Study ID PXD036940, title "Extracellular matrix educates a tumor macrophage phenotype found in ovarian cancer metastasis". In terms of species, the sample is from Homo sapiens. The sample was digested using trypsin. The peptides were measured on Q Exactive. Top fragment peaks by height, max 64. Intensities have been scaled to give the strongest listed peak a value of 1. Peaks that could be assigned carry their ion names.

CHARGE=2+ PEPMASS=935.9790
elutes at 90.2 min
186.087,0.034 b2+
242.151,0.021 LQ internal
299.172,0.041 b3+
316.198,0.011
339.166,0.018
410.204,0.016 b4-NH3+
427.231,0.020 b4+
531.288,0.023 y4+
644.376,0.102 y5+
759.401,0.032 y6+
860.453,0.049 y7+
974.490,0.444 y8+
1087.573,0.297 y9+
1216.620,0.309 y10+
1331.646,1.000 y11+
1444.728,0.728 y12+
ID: ANLQIDQ[Deamidated]INTDLNLER
Reliability: very strong
Runners-up: none
Modifications: deamidation on Q7
Formula: C78H131N23O30
Calculated mass: 1869.9432 Da
Matched intensity: 99%
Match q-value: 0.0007
Source protein: Myosin-9 (MYH9, P35579)
Precursor neutral mass: 1869.943 Da
Stretches of unproven order: A1-N2, N13-R16